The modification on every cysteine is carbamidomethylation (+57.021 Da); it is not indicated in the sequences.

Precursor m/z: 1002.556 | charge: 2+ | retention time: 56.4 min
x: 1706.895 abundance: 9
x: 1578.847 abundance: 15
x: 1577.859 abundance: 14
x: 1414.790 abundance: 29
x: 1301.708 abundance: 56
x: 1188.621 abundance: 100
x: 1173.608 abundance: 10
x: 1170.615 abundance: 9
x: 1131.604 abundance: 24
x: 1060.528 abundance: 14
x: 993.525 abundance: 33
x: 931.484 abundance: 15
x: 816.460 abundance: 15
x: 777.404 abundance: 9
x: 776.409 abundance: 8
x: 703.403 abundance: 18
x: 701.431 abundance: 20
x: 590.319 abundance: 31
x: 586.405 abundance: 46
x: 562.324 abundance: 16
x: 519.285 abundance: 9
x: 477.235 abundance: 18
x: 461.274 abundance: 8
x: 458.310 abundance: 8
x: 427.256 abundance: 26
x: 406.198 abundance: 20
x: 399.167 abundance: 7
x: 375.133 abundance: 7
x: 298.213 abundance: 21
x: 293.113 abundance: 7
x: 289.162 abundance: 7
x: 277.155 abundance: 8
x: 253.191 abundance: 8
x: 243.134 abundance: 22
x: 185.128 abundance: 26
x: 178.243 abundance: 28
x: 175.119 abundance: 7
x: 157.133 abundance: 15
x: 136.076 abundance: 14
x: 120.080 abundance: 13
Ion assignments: 586.405 -> y5 | 701.431 -> y6 +D | 816.460 -> y7 +D | 931.484 -> y8 +D | 1131.604 -> y10 +SL | 1188.621 -> y11 +G | 1301.708 -> y12 +I | 1414.790 -> y13 +L | 1577.859 -> y14 +Y | 1706.895 -> y15 +E | 185.128 -> b2 +AI | 298.213 -> b3 +L | 427.256 -> b4 +E | 590.319 -> b5 +Y | 703.403 -> b6 +L | 1170.615 -> y11-H2O | 157.133 -> a2 | 562.324 -> a5 | 243.134 -> internal-LE | 277.155 -> internal-YL | 293.113 -> internal-EY | 406.198 -> internal-LEY | 519.285 -> internal-ILEY | 136.076 -> Imm-Y
Best candidate: AILEYLIGSLDDDGLLRK - secure
Elemental formula: C90H150N22O29
Theoretical neutral mass: 2003.0939 Da
Intensity explained: 74%
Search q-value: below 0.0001
Protein: RNA polymerase sigma-54 factor (rpoN, A0A2G8IA13)
Protein positions: 144-161
Observed mass: 2003.097 Da
Residues whose order the peaks leave open: A1-I2, S9-L10, G14-K18

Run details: Taxonomy: Prevotella intermedia ATCC 25611 = DSM 20706. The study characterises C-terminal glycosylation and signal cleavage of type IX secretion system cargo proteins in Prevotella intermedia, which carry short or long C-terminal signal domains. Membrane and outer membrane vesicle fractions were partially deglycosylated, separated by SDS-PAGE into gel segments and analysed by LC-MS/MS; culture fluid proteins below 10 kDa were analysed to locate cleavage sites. Sample conditions: strain: ATCC 25611; medium: brain-heart infusion and tryptic soy broth with hemin, vitamin K and cysteine; time: 24 h growth. Digestion: trypsin. Source instrument: Orbitrap Fusion Lumos.